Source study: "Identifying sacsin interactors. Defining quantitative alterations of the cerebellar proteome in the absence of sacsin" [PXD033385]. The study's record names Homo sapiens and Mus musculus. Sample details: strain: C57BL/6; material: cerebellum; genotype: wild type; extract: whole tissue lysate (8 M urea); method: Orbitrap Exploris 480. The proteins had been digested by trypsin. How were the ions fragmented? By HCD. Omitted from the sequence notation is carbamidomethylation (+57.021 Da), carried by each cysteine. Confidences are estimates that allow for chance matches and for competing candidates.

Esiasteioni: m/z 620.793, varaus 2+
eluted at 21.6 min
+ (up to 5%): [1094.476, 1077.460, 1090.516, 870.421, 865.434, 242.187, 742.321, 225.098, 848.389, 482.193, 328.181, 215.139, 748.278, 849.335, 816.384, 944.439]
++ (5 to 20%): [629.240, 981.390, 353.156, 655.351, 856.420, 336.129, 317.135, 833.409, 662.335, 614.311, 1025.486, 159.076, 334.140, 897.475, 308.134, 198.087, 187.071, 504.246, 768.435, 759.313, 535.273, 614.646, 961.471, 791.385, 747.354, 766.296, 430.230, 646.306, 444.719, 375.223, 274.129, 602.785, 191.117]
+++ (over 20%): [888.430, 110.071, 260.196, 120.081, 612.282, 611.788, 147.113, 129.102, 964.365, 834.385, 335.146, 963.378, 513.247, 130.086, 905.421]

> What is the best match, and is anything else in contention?
QSHPESAEDLK (0.99)

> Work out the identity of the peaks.
147.113 = y1+, 260.196 = y2+, 375.223 = y3+, 662.335 = y6+, 791.385 = y7+, 888.430 = y8+, 444.719 = y8++, 1025.486 = y9+, 513.247 = y9++, 353.156 = b3+, 981.390 = b9+, 1094.476 = b10+, 129.102 = y1-H2O+, 130.086 = y1-NH3+, 242.187 = y2-H2O+, 870.421 = y8-H2O+, 504.246 = y9-H2O++, 198.087 = b2-H2O+, 335.146 = b3-H2O+, 336.129 = b3-NH3+, 849.335 = b8-NH3+, 963.378 = b9-H2O+, 964.365 = b9-NH3+, 482.193 = b9-H2O++, 611.788 = parent-H2O++, 612.282 = parent-NH3++, 159.076 = internal-SA, 225.098 = internal-SH, 629.240 = internal-PESAED, 110.071 = imm(H)